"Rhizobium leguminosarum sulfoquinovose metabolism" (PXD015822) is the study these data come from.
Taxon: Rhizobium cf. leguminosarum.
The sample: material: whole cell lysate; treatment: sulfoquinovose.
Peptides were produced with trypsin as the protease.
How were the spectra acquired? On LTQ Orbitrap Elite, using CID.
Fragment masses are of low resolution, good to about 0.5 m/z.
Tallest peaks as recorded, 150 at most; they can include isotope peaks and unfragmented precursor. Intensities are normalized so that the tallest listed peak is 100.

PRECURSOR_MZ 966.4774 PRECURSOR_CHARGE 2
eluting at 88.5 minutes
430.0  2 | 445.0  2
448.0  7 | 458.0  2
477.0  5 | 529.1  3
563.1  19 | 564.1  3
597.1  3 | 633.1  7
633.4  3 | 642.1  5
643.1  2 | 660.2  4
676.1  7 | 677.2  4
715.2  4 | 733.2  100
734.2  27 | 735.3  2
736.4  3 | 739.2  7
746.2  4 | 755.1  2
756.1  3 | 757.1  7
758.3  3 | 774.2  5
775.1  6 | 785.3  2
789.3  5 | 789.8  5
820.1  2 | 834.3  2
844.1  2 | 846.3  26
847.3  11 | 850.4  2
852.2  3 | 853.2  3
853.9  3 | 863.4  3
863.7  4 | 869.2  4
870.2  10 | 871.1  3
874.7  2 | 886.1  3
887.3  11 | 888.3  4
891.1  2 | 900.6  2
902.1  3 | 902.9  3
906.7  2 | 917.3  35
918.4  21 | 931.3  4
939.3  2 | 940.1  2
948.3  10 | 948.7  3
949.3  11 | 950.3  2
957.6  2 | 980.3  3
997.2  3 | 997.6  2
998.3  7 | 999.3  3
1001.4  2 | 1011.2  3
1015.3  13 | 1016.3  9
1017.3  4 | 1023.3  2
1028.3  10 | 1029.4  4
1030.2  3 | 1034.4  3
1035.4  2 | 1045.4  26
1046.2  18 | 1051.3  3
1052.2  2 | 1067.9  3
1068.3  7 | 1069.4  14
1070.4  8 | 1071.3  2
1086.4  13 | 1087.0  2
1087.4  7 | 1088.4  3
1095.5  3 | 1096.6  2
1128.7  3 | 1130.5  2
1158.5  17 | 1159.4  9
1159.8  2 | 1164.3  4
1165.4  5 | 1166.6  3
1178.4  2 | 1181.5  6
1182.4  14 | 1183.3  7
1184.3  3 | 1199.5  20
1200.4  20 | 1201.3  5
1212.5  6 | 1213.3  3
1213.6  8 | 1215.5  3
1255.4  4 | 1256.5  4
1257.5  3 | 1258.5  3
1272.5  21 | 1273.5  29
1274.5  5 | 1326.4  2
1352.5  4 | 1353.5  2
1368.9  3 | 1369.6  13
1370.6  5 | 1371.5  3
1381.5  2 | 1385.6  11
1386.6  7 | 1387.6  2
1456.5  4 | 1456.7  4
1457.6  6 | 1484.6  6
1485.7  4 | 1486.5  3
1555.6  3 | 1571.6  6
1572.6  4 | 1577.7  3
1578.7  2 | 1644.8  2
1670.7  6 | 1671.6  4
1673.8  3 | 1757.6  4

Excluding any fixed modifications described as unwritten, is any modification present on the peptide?
No, nothing to report.

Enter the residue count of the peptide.
Peptide length = 19 residues.

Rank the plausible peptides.
MGATDALNLQAIGLDADSR
Confidence: 99%

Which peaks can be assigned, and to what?
563.1 is y(5), 676.1 is y(6), 733.2 is y(7), 846.3 is y(8), 917.3 is y(9), 1045.4 is y(10), 1158.5 is y(11), 1272.5 is y(12), 1385.6 is y(13), 1571.6 is y(15), 660.2 is b(7), 774.2 is b(8), 887.3 is b(9), 1015.3 is b(10), 1086.4 is b(11), 1199.5 is b(12), 1256.5 is b(13), 1369.6 is b(14), 1484.6 is b(15), 1555.6 is b(16), 1670.7 is b(17), 1757.6 is b(18), 715.2 is y(7)-H2O, 1028.3 is y(10)-NH3, 458.0 is b(5)-H2O, 529.1 is b(6)-H2O, 642.1 is b(7)-H2O, 756.1 is b(8)-H2O, 870.2 is b(9)-NH3, 998.3 is b(10)-NH3, 1068.3 is b(11)-H2O, 1069.4 is b(11)-NH3, 1181.5 is b(12)-H2O, 1182.4 is b(12)-NH3, 1352.5 is b(14)-NH3, 746.2 is a(8), 564.1 is y(5) 13C, 643.1 is b(7)-H2O 13C, 677.2 is y(6) 13C, 734.2 is y(7) 13C, 847.3 is y(8) 13C, 871.1 is b(9)-NH3 13C, 888.3 is b(9) 13C, 918.4 is y(9) 13C, 999.3 is b(10)-NH3 13C, 1016.3 is b(10) 13C, 1029.4 is y(10)-NH3 13C, 1046.2 is y(10) 13C, 1070.4 is b(11)-NH3 13C, 1159.4 is y(11) 13C, 1183.3 is b(12)-NH3 13C, 1257.5 is b(13) 13C, 1353.5 is b(14)-NH3 13C, 1370.6 is b(14) 13C, 1386.6 is y(13) 13C, 1485.7 is b(15) 13C, 1572.6 is y(15) 13C, 1671.6 is b(17) 13C

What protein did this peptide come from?
Soluble pyridine nucleotide transhydrogenase (A4U53_08965, A0A179BAG0, Rhizobium leguminosarum), residues 271 to 289.

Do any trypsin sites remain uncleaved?
The peptide contains none.

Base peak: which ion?
Ion y(7) is the peak at m/z 733.2: the last 7 residues (GLDADSR), charge 1+.